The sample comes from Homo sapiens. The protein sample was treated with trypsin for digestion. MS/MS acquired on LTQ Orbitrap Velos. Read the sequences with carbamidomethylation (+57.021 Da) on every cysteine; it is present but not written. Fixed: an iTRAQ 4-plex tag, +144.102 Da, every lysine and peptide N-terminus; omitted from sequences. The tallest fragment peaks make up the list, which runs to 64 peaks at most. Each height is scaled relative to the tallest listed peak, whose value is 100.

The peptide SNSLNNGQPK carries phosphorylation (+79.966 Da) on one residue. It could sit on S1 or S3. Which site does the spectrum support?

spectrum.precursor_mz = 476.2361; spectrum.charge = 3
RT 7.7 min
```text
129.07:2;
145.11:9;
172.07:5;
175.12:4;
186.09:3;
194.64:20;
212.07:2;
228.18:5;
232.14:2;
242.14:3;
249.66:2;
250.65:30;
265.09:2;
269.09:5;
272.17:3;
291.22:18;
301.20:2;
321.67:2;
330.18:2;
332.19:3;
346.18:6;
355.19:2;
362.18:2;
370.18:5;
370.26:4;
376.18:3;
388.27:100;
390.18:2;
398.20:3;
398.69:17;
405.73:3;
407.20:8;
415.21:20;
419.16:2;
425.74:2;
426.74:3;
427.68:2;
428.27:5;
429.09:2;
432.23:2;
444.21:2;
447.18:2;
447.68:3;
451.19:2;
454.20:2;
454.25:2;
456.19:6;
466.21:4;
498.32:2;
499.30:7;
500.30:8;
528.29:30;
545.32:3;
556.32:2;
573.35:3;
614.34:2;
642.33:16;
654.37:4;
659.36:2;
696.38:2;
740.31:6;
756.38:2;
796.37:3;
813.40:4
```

Placement on S3 fits b1 at 232.14 and b2 at 346.18; placement on S1 does not. Position of the modification: S3. Written out: SNS(ph)LNNGQPK.

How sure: near certain, 99%
Interpreted peaks: 291.22 = y1, 388.27 = y2, 194.64 = y2(2+), 573.35 = y4, 232.14 = b1, 346.18 = b2, 740.31 = b5, 370.26 = y2-18, 498.32 = y3-18, 499.30 = y3-17, 556.32 = y4-17, 415.21 = b3-98, 528.29 = b4-98, 642.33 = b5-98, 756.38 = b6-98, 813.40 = b7-98, 172.07 = internal NG, 186.09 = internal GQ, 145.11 = cleaved tag